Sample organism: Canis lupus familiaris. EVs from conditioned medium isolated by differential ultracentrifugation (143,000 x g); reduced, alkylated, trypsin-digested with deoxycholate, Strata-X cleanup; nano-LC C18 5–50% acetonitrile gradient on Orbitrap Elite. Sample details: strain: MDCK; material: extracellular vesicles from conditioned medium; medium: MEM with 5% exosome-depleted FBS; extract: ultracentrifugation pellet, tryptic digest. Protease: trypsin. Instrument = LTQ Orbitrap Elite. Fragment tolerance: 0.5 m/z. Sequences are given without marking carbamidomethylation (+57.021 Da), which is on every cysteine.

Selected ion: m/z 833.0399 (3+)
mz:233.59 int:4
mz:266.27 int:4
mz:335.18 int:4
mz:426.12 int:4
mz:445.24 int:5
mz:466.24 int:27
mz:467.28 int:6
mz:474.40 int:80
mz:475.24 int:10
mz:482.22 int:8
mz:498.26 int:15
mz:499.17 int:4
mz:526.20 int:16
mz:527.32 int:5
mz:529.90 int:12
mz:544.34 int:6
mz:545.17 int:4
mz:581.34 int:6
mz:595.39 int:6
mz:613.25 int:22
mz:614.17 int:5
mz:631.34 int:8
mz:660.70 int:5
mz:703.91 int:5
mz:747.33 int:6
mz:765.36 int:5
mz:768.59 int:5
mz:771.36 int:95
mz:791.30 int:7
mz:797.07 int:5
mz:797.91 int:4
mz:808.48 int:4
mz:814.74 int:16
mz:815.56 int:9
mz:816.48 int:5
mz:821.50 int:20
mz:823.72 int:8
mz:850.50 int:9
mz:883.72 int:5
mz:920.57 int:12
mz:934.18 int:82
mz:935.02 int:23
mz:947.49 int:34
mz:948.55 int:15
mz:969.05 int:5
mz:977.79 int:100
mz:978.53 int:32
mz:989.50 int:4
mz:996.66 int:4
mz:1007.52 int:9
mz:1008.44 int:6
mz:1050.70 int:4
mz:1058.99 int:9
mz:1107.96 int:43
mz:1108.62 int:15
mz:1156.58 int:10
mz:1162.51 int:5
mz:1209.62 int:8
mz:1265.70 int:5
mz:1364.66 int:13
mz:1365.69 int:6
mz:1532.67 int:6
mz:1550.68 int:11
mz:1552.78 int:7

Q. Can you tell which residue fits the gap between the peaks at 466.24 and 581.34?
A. Delta = 115.10; match: aspartate (D) (residue mass 115.03).

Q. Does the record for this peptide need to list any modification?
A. No, nothing to report.

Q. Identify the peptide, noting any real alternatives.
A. EGPPYSPEFSSGWEPPATDPHGR
Assignment confidence: 99%

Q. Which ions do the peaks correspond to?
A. 466.24 -> y4; 233.59 -> y4^2; 581.34 -> y5; 850.50 -> y8; 947.49 -> y9; 474.40 -> y9^2; 703.91 -> y13^2; 747.33 -> y14^2; 934.18 -> y17^2; 977.79 -> y18^2; 1058.99 -> y19^2; 1107.96 -> y20^2; 771.36 -> y21^3; 544.34 -> b5; 631.34 -> b6; 1550.68 -> b14; 266.27 -> b3-H2O; 526.20 -> b5-H2O; 613.25 -> b6-H2O; 1532.67 -> b14-H2O; 1007.52 -> b19-H2O^2; 467.28 -> y4+i; 527.32 -> b5-H2O+i; 614.17 -> b6-H2O+i; 948.55 -> y9+i

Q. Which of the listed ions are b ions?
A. b5, b6 and b14.